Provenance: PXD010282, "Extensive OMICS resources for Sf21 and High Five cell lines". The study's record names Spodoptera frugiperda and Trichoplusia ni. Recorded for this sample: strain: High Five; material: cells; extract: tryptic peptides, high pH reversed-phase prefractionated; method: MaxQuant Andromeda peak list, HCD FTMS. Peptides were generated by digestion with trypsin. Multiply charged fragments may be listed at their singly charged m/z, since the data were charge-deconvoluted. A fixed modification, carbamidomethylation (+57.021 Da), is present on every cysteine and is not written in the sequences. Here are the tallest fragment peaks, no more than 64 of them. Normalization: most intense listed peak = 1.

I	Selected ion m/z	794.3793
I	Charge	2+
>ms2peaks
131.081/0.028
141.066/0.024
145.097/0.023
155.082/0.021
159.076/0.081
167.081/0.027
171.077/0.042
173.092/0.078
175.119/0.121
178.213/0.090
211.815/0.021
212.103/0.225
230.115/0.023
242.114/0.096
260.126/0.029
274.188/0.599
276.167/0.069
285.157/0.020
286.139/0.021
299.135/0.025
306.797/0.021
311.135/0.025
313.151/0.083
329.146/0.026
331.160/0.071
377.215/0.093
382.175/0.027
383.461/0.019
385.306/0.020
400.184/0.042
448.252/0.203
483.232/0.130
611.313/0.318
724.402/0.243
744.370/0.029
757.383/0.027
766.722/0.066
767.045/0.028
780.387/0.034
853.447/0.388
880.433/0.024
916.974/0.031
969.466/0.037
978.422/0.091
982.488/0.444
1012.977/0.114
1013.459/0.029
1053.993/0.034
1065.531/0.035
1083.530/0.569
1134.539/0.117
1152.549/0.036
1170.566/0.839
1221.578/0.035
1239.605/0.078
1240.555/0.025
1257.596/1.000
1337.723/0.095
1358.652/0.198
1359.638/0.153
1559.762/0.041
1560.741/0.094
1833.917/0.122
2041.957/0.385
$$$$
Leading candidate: ASATSSTEELYATTR
Confidence: secure, 99%
Other possibilities: nothing close
Chemical formula: C65H106N18O28 | Theoretical neutral mass: 1586.7424 Da
Labelled peaks: 175.119 -> y1, 276.167 -> y2, 377.215 -> y3, 448.252 -> y4, 611.313 -> y5, 724.402 -> y6, 853.447 -> y7, 982.488 -> y8, 1083.530 -> y9, 1170.566 -> y10, 1257.596 -> y11, 1358.652 -> y12, 159.076 -> b2, 230.115 -> b3, 331.160 -> b4, 483.232 -> y8-NH3++, 1065.531 -> y9-H2O, 1152.549 -> y10-H2O, 1239.605 -> y11-H2O, 1240.555 -> y11-NH3, 141.066 -> b2-H2O, 212.103 -> b3-H2O, 313.151 -> b4-H2O, 400.184 -> b5-H2O, 131.081 -> a2, 145.097 -> internal-AT-CO, 155.082 -> internal-AT-H2O, 173.092 -> internal-AT, 242.114 -> internal-SAT-H2O, 260.126 -> internal-SAT